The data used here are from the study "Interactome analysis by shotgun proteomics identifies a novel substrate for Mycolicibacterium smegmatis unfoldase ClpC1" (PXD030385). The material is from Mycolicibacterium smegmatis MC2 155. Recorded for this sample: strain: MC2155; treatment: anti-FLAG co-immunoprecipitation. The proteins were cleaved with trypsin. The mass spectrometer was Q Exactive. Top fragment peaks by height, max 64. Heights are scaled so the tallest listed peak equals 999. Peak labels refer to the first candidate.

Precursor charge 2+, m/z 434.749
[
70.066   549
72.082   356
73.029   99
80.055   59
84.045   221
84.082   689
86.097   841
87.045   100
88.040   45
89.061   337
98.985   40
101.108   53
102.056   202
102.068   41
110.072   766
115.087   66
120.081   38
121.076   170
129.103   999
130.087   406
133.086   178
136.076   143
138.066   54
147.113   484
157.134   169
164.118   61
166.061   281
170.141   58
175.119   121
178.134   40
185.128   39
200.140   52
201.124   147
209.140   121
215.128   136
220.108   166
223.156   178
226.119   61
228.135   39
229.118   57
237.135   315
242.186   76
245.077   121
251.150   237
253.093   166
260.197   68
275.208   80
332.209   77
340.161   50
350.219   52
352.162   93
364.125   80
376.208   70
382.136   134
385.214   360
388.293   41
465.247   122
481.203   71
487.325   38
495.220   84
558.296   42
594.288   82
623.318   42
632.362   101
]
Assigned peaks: 147.11 [y1+ +K] | 275.21 [y2+ +K] | 388.29 [y3+ +L] | 632.36 [y5+ +DE] | 385.21 [y6++ +H] | 237.14 [b2+ +VH] | 352.16 [b3+ +D] | 481.20 [b4+ +E] | 594.29 [b5+ +L] | 129.10 [y1-H2O+] | 130.09 [y1-NH3+] | 376.21 [y6-H2O++] | 209.14 [a2+] | 364.13 [internal HDE-H2O] | 382.14 [internal HDE] | 495.22 [internal HDEL] | 72.08 [V immonium] | 84.05 [E-H2O immonium] | 84.08 [K-NH3 immonium] | 86.10 [L/I immonium] | 88.04 [D immonium] | 101.11 [K immonium] | 102.06 [E immonium] | 110.07 [H immonium]
Plausible peptides: {"VHDELKK": "99%"}
Monoisotopic mass: 867.4814 Da; Intensity explained: 59%; Cleavages seen: 6 of 6; Protein: ATP-dependent Clp protease ATP-binding subunit ClpC1 (clpC1, A0R574); Location: 697-703; Precursor neutral mass: 867.483 Da; Stretches of unproven order: none